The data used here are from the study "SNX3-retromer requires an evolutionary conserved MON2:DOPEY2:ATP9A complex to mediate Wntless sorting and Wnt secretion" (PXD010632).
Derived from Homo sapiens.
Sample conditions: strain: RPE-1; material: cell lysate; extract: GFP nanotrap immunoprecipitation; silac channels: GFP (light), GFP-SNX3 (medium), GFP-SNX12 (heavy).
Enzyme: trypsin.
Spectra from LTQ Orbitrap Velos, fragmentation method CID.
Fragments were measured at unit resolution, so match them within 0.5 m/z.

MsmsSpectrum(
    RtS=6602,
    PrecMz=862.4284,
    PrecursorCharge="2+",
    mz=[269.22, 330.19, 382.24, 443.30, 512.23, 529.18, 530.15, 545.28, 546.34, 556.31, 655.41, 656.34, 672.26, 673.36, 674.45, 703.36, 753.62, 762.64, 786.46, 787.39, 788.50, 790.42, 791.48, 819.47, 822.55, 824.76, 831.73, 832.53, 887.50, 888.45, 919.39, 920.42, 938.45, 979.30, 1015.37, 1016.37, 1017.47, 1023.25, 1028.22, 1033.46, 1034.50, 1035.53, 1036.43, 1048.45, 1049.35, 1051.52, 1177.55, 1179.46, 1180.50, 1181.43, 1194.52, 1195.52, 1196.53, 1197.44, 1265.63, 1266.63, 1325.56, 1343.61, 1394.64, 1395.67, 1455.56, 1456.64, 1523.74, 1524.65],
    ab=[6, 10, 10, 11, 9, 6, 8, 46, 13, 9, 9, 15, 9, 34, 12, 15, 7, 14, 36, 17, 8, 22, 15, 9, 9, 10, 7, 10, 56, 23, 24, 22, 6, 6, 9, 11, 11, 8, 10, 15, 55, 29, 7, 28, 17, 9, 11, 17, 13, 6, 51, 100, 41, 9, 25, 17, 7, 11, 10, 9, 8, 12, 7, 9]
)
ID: SIEEAC[Carbamidomethyl]FTLQYLNK[Label:13C(6)15N(2)] [very high]
Modifications: carbamidomethylation on C6 and a heavy SILAC label on K14
Chemical formula: C70[13C]6H118N16[15N]2O25S
Precursor mass error: +2.6 ppm
Matched intensity: 56%
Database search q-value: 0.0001
Protein: Microtubule-associated protein 1B (MAP1B, P46821)
Residues: 377-390
Protein's organism: Homo sapiens
Precursor neutral mass: 1722.842 Da
Peak annotations: y_7 = 887.50 | y_8 = 1034.50 | y_9 = 1194.52 | y_4 = 545.28 | y_6 = 786.46 | y_5 = 673.36 | y_8+i = 1035.53 | y_10 = 1265.63 | y_7+i = 888.45 | y_10+i = 1266.63 | b_10 = 1179.46 | y_6+i = 787.39 | b_9-H2O = 1033.46 | y_5-NH3 = 656.34 | y_12(2+) = 762.64 | y_4+i = 546.34 | b_10+i = 1180.50 | y_5+i = 674.45 | y_9-NH3 = 1177.55 | b_3 = 330.19 | y_3 = 382.24 | y_11 = 1394.64 | b_9 = 1051.52 | y_5-H2O = 655.41 | b_6-H2O = 672.26 | b_5-H2O = 512.23 | y_11+i = 1395.67 | b_12 = 1455.56 | b_5 = 530.15 | b_11-NH3 = 1325.56 | y_12 = 1523.74 | y_2 = 269.22 | b_8 = 938.45